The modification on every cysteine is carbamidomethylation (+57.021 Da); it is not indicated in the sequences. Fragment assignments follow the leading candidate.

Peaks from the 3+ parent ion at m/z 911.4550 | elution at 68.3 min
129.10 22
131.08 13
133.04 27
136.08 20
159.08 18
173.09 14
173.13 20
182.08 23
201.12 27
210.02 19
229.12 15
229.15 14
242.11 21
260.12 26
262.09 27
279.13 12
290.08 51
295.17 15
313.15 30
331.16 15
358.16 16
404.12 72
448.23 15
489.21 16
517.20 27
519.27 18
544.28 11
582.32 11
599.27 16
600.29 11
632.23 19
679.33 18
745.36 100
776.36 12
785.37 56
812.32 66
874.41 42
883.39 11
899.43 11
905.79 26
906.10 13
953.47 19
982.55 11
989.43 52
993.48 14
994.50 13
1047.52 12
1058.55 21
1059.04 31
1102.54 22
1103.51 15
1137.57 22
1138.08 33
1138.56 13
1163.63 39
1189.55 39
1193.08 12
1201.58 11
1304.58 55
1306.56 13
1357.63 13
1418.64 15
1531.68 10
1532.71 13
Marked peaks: a2 (131.08), Imm-Y (136.08), b2 (159.08), y1 (182.08), b3-H2O (242.11), b3 (260.12), y2 (295.17), b4-H2O (313.15), b4 (331.16), y5 (582.32), b7-H2O (599.27), b13++ (679.33), b15-H2O++ (776.36), b15++ (785.37), precursor-NH3+++ (905.79), b10-H2O (953.47), y18++ (1058.55), y20++ (1137.57), y20++ M+1 (1138.08), y10 (1163.63), y21-NH3++ (1193.08)
Candidate: SATAQGTPEKKEEPDPLQDKSISLY
ID confidence: strong, 90%
Other contenders: none close
Modifications: none
Monoisotopic mass: 2731.3552 Da
Share of listed intensity explained: 31%
Bonds covered: 10 of 24
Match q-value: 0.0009
From protein: Protein FAM210A (FAM210A, Q96ND0)
Taxon: Homo sapiens
Measured neutral mass: 2731.343 Da
Residues whose order the peaks leave open: S1-A2, G6-T7, P8-E13, P14-D15, P16-K20, S21-S23

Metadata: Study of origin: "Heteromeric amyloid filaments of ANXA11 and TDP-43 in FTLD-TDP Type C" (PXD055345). The sample material stems from Homo sapiens. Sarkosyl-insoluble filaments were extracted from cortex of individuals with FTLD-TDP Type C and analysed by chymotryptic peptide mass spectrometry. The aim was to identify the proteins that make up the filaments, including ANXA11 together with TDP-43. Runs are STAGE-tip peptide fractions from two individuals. Experimental condition: material: prefrontal cortex, sarkosyl-insoluble filament extract; clinical group: FTLD-TDP type C; extract: sarkosyl-insoluble, chymotrypsin digest; fraction: 1. Digest: chymotrypsin. Spectra were acquired by HCD fragmentation; the instrument was Q Exactive Plus.